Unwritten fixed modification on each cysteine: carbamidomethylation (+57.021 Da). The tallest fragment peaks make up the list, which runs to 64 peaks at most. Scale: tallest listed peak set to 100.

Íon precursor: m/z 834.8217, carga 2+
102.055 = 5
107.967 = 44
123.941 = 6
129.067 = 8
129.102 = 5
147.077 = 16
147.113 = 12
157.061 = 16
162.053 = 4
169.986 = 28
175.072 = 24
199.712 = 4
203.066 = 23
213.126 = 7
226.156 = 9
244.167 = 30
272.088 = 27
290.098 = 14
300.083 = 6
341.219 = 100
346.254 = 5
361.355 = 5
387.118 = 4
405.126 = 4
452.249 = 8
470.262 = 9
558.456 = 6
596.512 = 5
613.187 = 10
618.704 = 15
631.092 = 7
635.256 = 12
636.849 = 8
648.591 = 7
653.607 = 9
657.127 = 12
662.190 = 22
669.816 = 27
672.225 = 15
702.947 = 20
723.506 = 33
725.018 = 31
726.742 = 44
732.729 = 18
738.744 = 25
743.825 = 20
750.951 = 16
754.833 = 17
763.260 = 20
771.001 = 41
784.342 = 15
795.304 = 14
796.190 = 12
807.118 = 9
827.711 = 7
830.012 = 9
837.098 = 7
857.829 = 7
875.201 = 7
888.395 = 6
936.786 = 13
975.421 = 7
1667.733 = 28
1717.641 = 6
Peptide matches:
1) SSDSDSDSSSEDEPPK (0.98)
Modified residues: none | Chemical formula: C63H97N17O36 | Theoretical neutral mass: 1667.6282 Da | Mass error: +0.4 ppm | Share of listed intensity explained: 30% | Stretches of unproven order: S4-D7, S9-D12
Identified fragments:
y3	341.22
y2	244.17
b3-18	272.09
b2	175.07
a2	147.08
b2-18	157.06
y7-17	784.34
b3	290.10
y1	147.11
y2-18	226.16
y4	470.26
y4-18	452.25
y9	975.42
y8	888.40
y1-18	129.10
immonium E	102.06
internal-SDSD	405.13

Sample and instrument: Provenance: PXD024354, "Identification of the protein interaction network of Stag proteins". Taxon: Homo sapiens. Sample details: strain: HCT116 RAD21-mAID-mClover OsTIR1; material: chromatin-bound protein immunoprecipitate. For digestion, trypsin was used. Which instrument? Q Exactive. Processing: isotope clusters collapsed and converted to charge 1; other peaks left as measured.